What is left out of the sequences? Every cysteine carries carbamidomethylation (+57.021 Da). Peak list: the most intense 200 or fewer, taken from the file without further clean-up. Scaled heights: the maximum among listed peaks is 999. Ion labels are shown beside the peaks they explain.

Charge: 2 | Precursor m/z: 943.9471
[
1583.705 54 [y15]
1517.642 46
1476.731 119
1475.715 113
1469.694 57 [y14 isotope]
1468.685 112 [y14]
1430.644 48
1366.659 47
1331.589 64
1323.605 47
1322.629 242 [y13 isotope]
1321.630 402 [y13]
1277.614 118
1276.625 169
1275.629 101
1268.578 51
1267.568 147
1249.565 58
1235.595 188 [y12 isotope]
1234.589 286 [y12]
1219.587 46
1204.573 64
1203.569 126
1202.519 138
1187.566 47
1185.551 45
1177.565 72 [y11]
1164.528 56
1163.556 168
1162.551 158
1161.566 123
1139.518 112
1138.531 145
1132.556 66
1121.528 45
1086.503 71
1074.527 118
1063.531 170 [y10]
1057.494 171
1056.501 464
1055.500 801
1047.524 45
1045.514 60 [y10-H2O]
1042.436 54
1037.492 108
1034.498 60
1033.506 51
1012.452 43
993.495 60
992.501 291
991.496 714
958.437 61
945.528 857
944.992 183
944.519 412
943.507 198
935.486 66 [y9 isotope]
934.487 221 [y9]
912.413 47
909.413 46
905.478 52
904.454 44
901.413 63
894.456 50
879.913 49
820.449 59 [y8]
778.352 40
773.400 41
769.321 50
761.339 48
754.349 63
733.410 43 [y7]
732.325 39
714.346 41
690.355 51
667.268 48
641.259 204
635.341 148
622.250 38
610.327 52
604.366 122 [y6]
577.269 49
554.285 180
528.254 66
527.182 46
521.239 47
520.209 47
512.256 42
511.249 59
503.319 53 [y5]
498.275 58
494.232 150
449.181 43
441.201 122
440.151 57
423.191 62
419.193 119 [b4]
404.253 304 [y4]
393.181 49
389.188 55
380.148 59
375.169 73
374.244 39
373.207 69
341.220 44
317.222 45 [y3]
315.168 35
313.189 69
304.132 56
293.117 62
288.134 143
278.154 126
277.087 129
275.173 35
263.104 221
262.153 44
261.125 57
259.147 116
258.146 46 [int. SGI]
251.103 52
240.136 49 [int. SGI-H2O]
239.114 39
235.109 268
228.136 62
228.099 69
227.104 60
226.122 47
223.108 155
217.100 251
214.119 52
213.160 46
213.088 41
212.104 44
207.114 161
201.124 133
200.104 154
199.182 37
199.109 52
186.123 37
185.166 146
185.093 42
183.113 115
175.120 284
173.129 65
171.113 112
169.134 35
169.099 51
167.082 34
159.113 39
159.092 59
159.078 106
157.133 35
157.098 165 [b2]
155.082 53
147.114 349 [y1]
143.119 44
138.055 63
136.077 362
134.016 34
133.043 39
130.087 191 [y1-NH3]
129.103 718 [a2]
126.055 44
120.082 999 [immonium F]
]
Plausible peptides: {"GVFDFSGNENSETVSGIK": 0.99}
Mods: none
Formula: C81H123N21O31
Precursor error: +5.4 ppm
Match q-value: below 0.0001
Neutral mass: 1885.880 Da
Order not fixed by the main ion series: G1-V2, G16-I17

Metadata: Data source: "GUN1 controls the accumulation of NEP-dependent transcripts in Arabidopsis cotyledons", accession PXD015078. Taxonomy: Arabidopsis thaliana. Sample conditions: strain: Col-0; genotype: wild type; material: seedlings (cotyledons); treatment: lincomycin; time: 6 days after sowing; extract: soluble protein fraction. Cleaved with trypsin. Acquired on Q Exactive.